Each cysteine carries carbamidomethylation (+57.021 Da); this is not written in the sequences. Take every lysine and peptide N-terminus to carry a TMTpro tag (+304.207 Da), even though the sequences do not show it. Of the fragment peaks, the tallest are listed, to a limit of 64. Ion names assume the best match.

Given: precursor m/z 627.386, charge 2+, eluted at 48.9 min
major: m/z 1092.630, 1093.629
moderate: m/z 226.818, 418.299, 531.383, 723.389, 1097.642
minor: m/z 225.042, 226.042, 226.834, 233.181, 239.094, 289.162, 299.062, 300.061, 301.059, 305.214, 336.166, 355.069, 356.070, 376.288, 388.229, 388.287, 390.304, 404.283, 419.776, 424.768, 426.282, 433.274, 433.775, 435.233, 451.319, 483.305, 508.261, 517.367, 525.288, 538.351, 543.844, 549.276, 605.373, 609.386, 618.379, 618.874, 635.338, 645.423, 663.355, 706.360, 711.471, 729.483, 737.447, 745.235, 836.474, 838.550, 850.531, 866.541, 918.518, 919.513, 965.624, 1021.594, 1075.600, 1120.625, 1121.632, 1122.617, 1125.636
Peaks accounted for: 289.16 y2, 388.23 y3, 525.29 y4, 723.39 y6, 836.47 y7, 418.30 b1, 531.38 b2, 729.48 b4, 866.54 b5, 433.78 b5(2+), 483.31 b6(2+), 508.26 y4-NH3, 706.36 y6-NH3, 711.47 b4-H2O, 424.77 b5-H2O(2+), 390.30 a1, 838.55 a5, 618.38 p-H2O(2+), 618.87 p-NH3(2+), 336.17 int PTH, 435.23 int PTHV, 549.28 int PTHVN, 305.21 cleaved tag
Ranked matches:
#1 LLPTHVNR, confident, 99%
Mods: only the fixed ones
Chemical formula: C50[13C]7H97N15[15N]2O14
Calculated monoisotopic mass: 1252.7576 Da

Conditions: Protease used: trypsin. Acquisition was done on Orbitrap Fusion Lumos.